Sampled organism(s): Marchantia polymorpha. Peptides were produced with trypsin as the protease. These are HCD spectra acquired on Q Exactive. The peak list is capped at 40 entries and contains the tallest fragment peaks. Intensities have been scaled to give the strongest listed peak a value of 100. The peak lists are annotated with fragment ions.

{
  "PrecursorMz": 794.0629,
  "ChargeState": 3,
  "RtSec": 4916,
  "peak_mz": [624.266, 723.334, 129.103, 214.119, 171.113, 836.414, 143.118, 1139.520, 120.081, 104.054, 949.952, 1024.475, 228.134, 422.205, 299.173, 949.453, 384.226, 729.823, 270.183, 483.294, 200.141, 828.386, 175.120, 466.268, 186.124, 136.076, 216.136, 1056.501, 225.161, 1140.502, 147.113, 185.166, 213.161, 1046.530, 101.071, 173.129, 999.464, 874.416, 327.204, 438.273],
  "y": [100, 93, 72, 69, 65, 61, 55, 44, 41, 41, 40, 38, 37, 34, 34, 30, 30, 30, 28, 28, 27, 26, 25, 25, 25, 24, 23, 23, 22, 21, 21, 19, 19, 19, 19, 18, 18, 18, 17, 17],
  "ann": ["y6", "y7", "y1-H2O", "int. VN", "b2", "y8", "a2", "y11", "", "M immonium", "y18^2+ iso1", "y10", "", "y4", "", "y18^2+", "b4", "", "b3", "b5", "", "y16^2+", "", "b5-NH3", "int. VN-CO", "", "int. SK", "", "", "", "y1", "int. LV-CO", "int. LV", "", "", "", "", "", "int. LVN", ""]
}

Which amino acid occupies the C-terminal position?
Residue: lysine (K).

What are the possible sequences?
GLVNVIESKDSVDGMLVSDGSMK (0.99)